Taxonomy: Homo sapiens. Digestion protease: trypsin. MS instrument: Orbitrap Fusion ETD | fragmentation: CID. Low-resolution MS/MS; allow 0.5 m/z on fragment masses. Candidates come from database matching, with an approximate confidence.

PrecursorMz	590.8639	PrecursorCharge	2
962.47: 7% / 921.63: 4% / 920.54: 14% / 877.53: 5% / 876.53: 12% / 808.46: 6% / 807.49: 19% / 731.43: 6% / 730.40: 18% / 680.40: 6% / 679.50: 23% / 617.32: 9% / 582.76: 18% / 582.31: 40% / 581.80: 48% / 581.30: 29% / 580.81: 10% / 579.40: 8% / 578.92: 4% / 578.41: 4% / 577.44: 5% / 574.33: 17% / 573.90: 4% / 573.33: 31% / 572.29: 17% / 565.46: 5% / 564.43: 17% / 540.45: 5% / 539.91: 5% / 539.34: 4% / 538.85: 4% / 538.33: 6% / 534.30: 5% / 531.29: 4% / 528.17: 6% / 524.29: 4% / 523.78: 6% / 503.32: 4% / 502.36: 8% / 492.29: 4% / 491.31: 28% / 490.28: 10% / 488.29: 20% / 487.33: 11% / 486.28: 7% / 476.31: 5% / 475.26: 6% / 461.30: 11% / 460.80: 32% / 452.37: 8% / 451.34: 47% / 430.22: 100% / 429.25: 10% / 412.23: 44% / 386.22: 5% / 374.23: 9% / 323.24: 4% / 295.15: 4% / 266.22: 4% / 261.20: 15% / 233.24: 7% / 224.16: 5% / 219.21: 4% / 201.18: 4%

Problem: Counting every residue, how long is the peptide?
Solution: It has 7 residues.

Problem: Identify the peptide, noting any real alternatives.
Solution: IFLQDIK(+304.21)
Assignment confidence: 99%
Also possible: none found

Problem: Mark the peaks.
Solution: 451.34 (y1 +K(+304.21)), 564.43 (y2 +I), 679.50 (y3 +D), 807.49 (y4 +Q), 920.54 (y5 +L), 460.80 (y5^2+), 534.30 (y6^2+ +F), 261.20 (b2 +IF), 374.23 (b3 +L), 502.36 (b4 +Q), 617.32 (b5 +D), 730.40 (b6 +I), 233.24 (a2), 581.80 (parent-H2O^2+), 452.37 (y1 13C), 565.46 (y2 13C), 680.40 (y3 13C), 731.43 (b6 13C), 808.46 (y4 13C), 921.63 (y5 13C)

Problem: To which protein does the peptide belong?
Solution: Ferritin heavy chain (FTH1, P02794), residues 81 to 87.

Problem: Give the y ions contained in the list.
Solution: y1, y2, y3, y4, y5 and y6.

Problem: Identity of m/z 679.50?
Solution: The ion at m/z 679.50 is y3, corresponding to the last 3 residues (DIK), charge 1+.

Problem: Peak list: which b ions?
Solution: b2, b3, b4, b5 and b6.